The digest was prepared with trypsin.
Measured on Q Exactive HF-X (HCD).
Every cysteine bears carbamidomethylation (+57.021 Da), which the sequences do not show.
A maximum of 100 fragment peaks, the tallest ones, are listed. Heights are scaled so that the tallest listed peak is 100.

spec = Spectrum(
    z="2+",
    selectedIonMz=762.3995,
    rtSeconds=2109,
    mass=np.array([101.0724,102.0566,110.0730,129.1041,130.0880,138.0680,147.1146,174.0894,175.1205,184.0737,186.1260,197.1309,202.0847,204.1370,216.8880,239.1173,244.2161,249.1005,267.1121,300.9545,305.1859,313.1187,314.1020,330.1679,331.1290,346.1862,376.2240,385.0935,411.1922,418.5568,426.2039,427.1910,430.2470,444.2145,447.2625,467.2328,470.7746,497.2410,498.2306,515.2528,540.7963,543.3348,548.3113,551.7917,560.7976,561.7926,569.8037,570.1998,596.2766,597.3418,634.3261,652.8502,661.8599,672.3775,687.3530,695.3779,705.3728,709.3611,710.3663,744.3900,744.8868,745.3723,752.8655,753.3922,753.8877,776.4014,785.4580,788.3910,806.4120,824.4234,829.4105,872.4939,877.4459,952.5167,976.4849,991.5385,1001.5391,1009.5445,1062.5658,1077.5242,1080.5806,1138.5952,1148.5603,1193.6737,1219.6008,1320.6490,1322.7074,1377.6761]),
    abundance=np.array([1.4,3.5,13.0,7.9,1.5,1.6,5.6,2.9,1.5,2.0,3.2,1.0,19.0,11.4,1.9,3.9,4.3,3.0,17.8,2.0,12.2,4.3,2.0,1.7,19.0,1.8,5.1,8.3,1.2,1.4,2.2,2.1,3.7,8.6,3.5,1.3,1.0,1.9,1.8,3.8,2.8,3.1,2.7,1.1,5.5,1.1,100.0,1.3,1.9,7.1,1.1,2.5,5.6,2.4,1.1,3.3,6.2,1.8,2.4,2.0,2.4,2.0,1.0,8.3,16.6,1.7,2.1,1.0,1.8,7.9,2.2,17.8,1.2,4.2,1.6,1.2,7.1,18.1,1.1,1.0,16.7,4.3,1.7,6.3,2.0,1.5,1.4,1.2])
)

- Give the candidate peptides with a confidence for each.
  1. NSELAGKEFTAATGK, probability 99%

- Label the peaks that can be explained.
    102.06 imm E
  129.10 y(1)-H2O
  130.09 y(1)-NH3
  147.11 y(1)
  174.09 a(2)
  184.07 b(2)-H2O
  186.13 y(2)-H2O
  202.08 b(2)
  204.14 y(2)
  305.19 y(3)
  313.12 b(3)-H2O
  314.10 b(3)-NH3
  330.17 internal SEL
  331.13 b(3)
  376.22 y(4)
  426.20 b(4)-H2O
  427.19 b(4)-NH3
  444.21 b(4)
  447.26 y(5)
  497.24 b(5)-H2O
  498.23 b(5)-NH3
  515.25 b(5)
  540.80 y(11)^2+
  548.31 y(6)
  597.34 y(12)^2+
  652.85 y(13)-H2O^2+
  661.86 y(13)^2+
  695.38 y(7)
  705.37 y(14)^2+
  753.39 parent-H2O^2+
  753.89 parent-NH3^2+
  806.41 y(8)-H2O
  824.42 y(8)
  829.41 b(8)
  952.52 y(9)
  976.48 b(9)
  991.54 y(10)-H2O
  1009.54 y(10)
  1062.57 y(11)-H2O
  1077.52 b(10)
  1080.58 y(11)
  1148.56 b(11)
  1193.67 y(12)
  1219.60 b(12)
  1320.65 b(13)
  1322.71 y(13)
  1377.68 b(14)

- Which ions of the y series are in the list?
  y1, y2, y3, y4, y5, y6, y7, y8, y9, y10, y11, y12, y13 and y14.